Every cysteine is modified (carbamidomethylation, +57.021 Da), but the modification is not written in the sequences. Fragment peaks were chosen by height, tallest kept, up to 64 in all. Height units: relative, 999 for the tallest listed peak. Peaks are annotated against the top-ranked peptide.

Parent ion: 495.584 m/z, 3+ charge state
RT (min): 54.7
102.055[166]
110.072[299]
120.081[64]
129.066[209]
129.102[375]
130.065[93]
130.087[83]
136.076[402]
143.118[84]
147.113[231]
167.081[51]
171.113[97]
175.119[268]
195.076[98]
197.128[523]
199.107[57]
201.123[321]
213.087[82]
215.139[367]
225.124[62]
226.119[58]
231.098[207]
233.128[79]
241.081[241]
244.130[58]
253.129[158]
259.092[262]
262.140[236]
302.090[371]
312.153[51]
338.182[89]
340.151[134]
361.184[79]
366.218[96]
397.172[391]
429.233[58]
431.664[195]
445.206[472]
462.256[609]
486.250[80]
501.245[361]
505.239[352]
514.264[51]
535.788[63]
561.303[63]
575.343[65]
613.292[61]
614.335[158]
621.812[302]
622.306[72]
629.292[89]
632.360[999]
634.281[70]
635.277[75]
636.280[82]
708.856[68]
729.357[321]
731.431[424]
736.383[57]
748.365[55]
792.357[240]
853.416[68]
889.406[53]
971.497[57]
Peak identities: y1 +R = 175.119, y2 +Y = 338.182, y3 +Y = 501.245, y4 +I = 614.335, y5 +D = 729.357, y6++ +K = 429.233, y7 +N = 971.497, y7++ = 486.250, y8++ +V = 535.788, y10++ +GD = 621.812, y10-NH3++ = 613.292, b2-H2O = 225.124, b4-H2O = 397.172, b8-H2O = 853.416, a1 = 102.055, a2 = 215.139, Y immonium = 136.076
Leading candidate: EIGDVNKDIYYR
Estimated confidence: very high
Mods: none; Chemical formula: C66H101N17O22; Calculated mass: 1483.7307 Da; Backbone bonds with an ion: 9 of 11; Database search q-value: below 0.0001; Measured neutral mass: 1483.730 Da

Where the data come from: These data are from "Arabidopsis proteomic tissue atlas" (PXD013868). Sampled organism(s): Arabidopsis thaliana. Experimental condition: strain: Columbia-0; genotype: wild type. Protease: trypsin. MS instrument: Q Exactive HF | fragmentation: HCD.